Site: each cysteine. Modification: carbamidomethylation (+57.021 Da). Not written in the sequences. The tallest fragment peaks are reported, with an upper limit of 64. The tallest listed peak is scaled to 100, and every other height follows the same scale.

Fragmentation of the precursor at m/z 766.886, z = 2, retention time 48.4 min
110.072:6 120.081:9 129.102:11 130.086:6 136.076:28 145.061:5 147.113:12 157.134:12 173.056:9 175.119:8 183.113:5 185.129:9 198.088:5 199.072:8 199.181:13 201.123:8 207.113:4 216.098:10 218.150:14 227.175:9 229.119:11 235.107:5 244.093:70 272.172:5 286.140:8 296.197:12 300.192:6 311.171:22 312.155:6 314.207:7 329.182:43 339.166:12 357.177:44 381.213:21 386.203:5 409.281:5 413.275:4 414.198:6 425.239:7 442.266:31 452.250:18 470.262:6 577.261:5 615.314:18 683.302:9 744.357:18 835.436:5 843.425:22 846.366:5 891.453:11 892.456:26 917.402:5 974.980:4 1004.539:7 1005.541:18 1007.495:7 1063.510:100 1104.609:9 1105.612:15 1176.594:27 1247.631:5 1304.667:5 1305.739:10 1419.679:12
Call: LN(deam)GAIGYVEYAYAK, secure, 99%
Modifications: deamidation on N2; Calculated monoisotopic mass: 1531.7559 Da; Matched intensity: 67%; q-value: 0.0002; Protein: Phosphate-binding protein PstS (pstS, Q0K8Y8); Position in protein: 209-222; Measured neutral mass: 1531.757 Da; Residues the ladder does not order: G6-Y7
Matched peaks:
mz,ion
147.11,y(1)
218.15,y(2)
381.21,y(3)
452.25,y(4)
615.31,y(5)
744.36,y(6)
843.43,y(7)
1063.51,y(9)
1176.59,y(10)
1247.63,y(11)
1419.68,y(13)
229.12,b(2)
286.14,b(3)
357.18,b(4)
470.26,b(5)
129.10,y(1)-H2O
130.09,y(1)-NH3
339.17,b(4)-H2O
201.12,a(2)
329.18,a(4)
442.27,a(5)
145.06,int N(deam)G-CO
157.13,int AI-CO
173.06,int N(deam)G
185.13,int AI
207.11,int YA-CO
235.11,int YA
244.09,int N(deam)GA
136.08,imm(Y)

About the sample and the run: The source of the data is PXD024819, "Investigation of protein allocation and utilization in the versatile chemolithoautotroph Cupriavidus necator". The specimen is from Cupriavidus necator H16. Sample conditions: strain: H16 (DSM 428); genome: GCA_000009285.2; material: whole cells; setting: chemostat steady state; medium: minimal medium, ammonium limitation (fructose carbon source); dilution rate: 0.20 per hour. The digesting enzyme was trypsin. The instrument in this experiment was Q Exactive HF; ions were fragmented by HCD.